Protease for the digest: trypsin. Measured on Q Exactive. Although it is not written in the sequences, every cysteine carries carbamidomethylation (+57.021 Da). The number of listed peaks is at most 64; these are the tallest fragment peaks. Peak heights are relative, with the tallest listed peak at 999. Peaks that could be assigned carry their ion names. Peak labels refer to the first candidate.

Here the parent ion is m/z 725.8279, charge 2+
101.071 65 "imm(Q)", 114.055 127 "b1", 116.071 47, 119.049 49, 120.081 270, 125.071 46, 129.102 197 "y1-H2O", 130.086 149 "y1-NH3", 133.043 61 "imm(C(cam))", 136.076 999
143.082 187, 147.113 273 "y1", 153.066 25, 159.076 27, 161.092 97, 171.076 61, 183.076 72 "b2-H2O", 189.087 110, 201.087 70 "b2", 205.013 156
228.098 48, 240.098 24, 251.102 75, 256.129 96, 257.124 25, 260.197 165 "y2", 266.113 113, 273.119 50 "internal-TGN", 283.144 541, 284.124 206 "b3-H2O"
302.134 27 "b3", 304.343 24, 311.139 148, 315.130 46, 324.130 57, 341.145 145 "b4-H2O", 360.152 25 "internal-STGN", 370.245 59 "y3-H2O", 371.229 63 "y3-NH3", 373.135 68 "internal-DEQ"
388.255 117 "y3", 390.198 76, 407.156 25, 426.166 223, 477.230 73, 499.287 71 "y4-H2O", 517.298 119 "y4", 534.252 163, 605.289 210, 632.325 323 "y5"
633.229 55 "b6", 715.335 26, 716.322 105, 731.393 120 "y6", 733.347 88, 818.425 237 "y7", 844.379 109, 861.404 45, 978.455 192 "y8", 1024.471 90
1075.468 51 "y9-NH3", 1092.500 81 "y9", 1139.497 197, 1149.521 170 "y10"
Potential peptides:
* [Acetyl]-ASTGNCSVDEQLK, probability 0.99
PTMs: acetylation on the N-terminus | Molecular formula: C57H95N17O25S | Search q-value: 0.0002 | Observed mass: 1449.641 Da